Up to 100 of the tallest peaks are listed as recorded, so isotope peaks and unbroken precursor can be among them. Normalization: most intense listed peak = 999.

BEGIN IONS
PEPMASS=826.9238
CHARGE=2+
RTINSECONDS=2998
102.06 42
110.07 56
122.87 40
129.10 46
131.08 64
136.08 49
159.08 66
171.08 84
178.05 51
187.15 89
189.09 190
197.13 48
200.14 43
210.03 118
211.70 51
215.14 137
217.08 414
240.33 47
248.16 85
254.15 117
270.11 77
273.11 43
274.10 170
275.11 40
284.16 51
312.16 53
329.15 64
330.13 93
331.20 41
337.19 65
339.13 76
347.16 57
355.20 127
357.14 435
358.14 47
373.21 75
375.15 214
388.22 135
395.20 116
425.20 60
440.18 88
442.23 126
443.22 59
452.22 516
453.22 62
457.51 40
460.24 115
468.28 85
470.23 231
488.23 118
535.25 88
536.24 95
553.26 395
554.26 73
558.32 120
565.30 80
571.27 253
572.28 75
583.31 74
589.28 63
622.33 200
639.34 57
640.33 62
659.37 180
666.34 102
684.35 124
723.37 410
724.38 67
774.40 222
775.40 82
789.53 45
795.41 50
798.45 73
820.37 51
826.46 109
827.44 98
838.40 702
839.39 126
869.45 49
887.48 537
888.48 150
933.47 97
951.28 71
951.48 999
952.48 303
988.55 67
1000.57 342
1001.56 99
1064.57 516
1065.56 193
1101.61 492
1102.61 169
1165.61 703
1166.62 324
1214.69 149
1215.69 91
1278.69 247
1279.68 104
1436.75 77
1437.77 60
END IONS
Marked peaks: y9 951.48, y11 1165.61, y8 838.40, y9-CH4SO 887.48, y10 1064.57, y4 452.22, y11-CH4SO 1101.61, b4-H2O 357.14, b2 217.08, y7 723.37, y10-CH4SO 1000.57, y11 isotope 1166.62, y9 isotope 952.48, b6-H2O 571.27, y12 1278.69, b5-H2O 470.23, y15-H2O^2+ 774.40, b4 375.15, y6 622.33, y10 isotope 1065.56, a2 189.09, y7-CH4SO 659.37, b3 274.10, y11-CH4SO isotope 1102.61, internal TL 215.14, y4-CH4SO 388.22, b7-H2O 684.35, y6-CH4SO 558.32, b5 488.23, y3 395.20, a5 460.24, y12 isotope 1279.68, y9-H2O 933.47, internal TL-CO 187.15, y2 248.16, y5 565.30, y14 1436.75, internal GTLT 373.21, b6-H2O isotope 572.28, y11^2+ 583.31, y7 isotope 724.38, internal GT 159.08, internal GT-CO 131.08, b6 589.28, y4 isotope 453.22, a4 347.16, internal TL-H2O 197.13, b4-H2O isotope 358.14, y1-H2O 129.10, imm E 102.06, y3-CH4SO 331.20, b3 isotope 275.11
Shortlist: {"SEGTLTIIDTGIGM(ox)TK": 0.99}
Theoretical neutral mass: 1651.8339 Da
Error: -0.5 ppm
Observed mass: 1651.833 Da
Residues the ladder does not order: S1-E2, T15-K16

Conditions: The digest was prepared with trypsin. Mass spectrometer: Q Exactive. Fragmentation method: HCD.